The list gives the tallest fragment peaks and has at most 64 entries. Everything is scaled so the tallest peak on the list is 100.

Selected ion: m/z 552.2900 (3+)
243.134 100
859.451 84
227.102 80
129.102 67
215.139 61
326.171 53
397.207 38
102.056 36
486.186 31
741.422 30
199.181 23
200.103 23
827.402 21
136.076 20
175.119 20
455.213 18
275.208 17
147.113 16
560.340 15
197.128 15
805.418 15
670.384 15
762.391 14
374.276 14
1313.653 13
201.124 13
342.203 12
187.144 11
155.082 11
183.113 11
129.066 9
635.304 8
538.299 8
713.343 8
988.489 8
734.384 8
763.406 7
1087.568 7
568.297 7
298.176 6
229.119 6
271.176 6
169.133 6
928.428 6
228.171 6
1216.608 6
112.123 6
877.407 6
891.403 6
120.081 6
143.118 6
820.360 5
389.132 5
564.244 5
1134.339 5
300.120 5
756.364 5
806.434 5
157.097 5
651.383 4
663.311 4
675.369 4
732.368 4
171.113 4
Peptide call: IEVPEVQ(+0.98)PSDADVKK (firm)
PTMs: deamidation on Q7
Chemical formula: C72H119N17O27
Theoretical neutral mass: 1653.8461 Da
From protein: Trigger factor (tig, S5ZTX2)
Precursor neutral mass: 1653.848 Da
Residues whose order the peaks leave open: I1-E2, A11-D12
Marked peaks: 102.06 [Imm-E], 129.10 [y1-H2O], 147.11 [y1], 215.14 [a2], 243.13 [b2], 275.21 [y2], 300.12 [internal-PSD], 326.17 [internal-EVP], 342.20 [b3], 374.28 [y3], 389.13 [internal-SDAD], 455.21 [internal-EVPE], 486.19 [internal-PSDAD], 560.34 [y5], 568.30 [b5], 675.37 [y6], 762.39 [y7], 859.45 [y8], 988.49 [y9], 1087.57 [y10], 1216.61 [y11], 1313.65 [y12]

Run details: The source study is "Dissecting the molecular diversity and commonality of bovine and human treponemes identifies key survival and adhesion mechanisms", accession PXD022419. Sample details: organism: Treponema pedis; material: cell pellet. The digestion used trypsin. These spectra were measured on Q Exactive.